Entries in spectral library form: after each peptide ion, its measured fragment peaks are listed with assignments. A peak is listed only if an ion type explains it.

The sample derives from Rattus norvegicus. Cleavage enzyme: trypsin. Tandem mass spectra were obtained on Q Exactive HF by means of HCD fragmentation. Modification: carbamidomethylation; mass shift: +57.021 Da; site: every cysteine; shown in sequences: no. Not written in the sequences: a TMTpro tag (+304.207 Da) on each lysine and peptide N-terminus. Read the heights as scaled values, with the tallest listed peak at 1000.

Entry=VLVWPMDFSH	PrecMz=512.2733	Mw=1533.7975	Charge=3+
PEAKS
120.081 Th, 207 <immonium F>;
156.077 Th, 392 <y1+>;
159.092 Th, 1000 <immonium W>;
201.106 Th, 100 <int PM-CO>;
225.098 Th, 98 <y2-H2O+>;
229.101 Th, 41 <int PM>;
235.108 Th, 52 <int FS>;
243.109 Th, 180 <y2+>;
247.075 Th, 37 <int MD>;
305.214 Th, 112 <whole tag>;
344.127 Th, 191 <int PMD>;
376.288 Th, 164 <a1+>;
390.177 Th, 59 <y3+>;
404.282 Th, 497 <b1+>;
489.372 Th, 37 <a2+>;
505.203 Th, 65 <y4+>;
517.367 Th, 564 <b2+>;
588.440 Th, 46 <a3+>;
616.435 Th, 251 <b3+>;
636.243 Th, 62 <y5+>;
733.296 Th, 54 <y6+>
Assignment confidence: 99%

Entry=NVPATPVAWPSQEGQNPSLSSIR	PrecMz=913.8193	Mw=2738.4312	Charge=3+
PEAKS
159.092 Th, 584 <immonium W>;
169.134 Th, 232 <int VP-CO>;
175.119 Th, 158 <y1+>;
185.092 Th, 57 <int PS>;
197.129 Th, 227 <int VP>;
252.135 Th, 122 <int PAT-H2O>;
268.166 Th, 245 <int VPA>;
270.145 Th, 68 <int PAT>;
295.140 Th, 81 <int PSQ-H2O>;
305.215 Th, 137 <whole tag>;
313.151 Th, 63 <int PSQ>;
375.236 Th, 66 <y3+>;
419.258 Th, 480 <b1+>;
442.194 Th, 77 <int PSQE>;
462.268 Th, 163 <y4+>;
490.332 Th, 229 <a2+>;
518.327 Th, 1000 <b2+>;
686.416 Th, 293 <b4+>;
759.437 Th, 417 <y7+>;
769.454 Th, 269 <b5-H2O+>;
787.464 Th, 592 <b5+>;
873.480 Th, 172 <y8+>;
983.586 Th, 122 <b7+>;
1054.623 Th, 162 <b8+>;
1058.560 Th, 251 <y10+>;
1187.603 Th, 128 <y11+>;
1402.694 Th, 71 <y13+>;
1499.747 Th, 317 <y14+>
Assignment confidence: 99%

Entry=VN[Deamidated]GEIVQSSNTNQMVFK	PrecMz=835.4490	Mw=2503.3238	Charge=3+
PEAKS
120.081 Th, 319 <immonium F>;
198.087 Th, 142 <int QS-H2O>;
216.098 Th, 276 <int QS>;
305.214 Th, 588 <whole tag>;
376.288 Th, 141 <a1+>;
404.283 Th, 389 <b1+>;
451.320 Th, 1000 <y1+>;
519.310 Th, 624 <b2+>;
598.389 Th, 972 <y2+>;
697.457 Th, 352 <y3+>;
705.374 Th, 697 <b4+>;
790.463 Th, 172 <a5+>;
818.458 Th, 738 <b5+>;
828.499 Th, 170 <y4+>;
917.526 Th, 483 <b6+>;
1045.585 Th, 185 <b7+>
Assignment confidence: 99%

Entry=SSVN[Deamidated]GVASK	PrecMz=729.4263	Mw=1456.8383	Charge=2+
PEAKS
305.214 Th, 836 <whole tag>;
364.252 Th, 137 <a1+>;
392.246 Th, 525 <b1+>;
451.284 Th, 184 <a2+>;
451.320 Th, 758 <y1+>;
461.269 Th, 235 <b2-H2O+>;
479.279 Th, 679 <b2+>;
538.353 Th, 626 <y2+>;
550.352 Th, 355 <a3+>;
560.337 Th, 132 <b3-H2O+>;
578.347 Th, 399 <b3+>;
609.389 Th, 511 <y3+>;
693.374 Th, 1000 <b4+>;
750.396 Th, 338 <b5+>;
765.479 Th, 931 <y5+>;
821.470 Th, 130 <a6+>;
849.465 Th, 222 <b6+>;
880.507 Th, 519 <y6+>;
920.507 Th, 142 <b7+>
Assignment confidence: 99%